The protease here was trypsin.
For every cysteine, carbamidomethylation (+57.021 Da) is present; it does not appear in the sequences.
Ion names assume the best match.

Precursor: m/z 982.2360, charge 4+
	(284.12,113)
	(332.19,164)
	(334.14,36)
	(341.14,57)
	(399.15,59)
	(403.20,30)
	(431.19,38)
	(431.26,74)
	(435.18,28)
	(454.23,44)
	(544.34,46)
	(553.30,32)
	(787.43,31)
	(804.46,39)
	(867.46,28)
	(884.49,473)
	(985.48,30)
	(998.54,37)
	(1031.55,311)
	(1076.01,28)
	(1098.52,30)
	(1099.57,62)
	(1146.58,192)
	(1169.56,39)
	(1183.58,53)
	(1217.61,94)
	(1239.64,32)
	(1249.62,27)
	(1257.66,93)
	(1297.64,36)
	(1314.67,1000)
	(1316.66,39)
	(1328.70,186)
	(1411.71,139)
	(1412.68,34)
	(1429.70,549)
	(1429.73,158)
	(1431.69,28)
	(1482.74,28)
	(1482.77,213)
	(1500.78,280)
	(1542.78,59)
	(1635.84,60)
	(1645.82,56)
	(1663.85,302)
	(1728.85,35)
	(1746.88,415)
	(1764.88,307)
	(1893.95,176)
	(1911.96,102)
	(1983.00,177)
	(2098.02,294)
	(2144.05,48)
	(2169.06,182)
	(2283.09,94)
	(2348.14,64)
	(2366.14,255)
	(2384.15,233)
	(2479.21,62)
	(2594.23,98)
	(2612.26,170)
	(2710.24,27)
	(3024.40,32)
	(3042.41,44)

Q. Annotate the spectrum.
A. y3 at 332.19, y4 at 431.26, y5 at 544.34, y7 at 787.43, y8 at 884.49, y9 at 1031.55, y10 at 1146.58, y11 at 1217.61, y12 at 1314.67, y13 at 1429.70, y14 at 1542.78, b7 at 804.46, b9 at 998.54, b10 at 1099.57, b12 at 1257.66, b13 at 1328.70, b14 at 1429.73, b15 at 1500.78, b16 at 1663.85, b17 at 1764.88, b18 at 1911.96, b19 at 1983.00, b20 at 2098.02, b21 at 2169.06, b22 at 2283.09, b23 at 2384.15, b25 at 2612.26, b29 at 3042.41, y8-NH3 at 867.46, y12-NH3 at 1297.64, y13-NH3 at 1412.68, y20-H2O at 2144.05, b12-H2O at 1239.64, b14-H2O at 1411.71, b15-H2O at 1482.77, b16-H2O at 1645.82, b17-H2O at 1746.88, b18-H2O at 1893.95, b21-H2O(2+) at 1076.01, b23-H2O at 2366.14, b23-H2O(2+) at 1183.58, b24-H2O at 2479.21, b25-H2O at 2594.23, b29-H2O at 3024.40, a16 at 1635.84, internal-DPA at 284.12, internal-FAD at 334.14, internal-PNE at 341.14, internal-DPAD at 399.15, internal-PADF at 431.19, internal-TFAD at 435.18, internal-PNEL at 454.23, internal-PNELV at 553.30

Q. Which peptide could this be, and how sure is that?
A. KAVTYQLGHTSAATAYTFADANTIDPADFPNELVANK, probability 0.99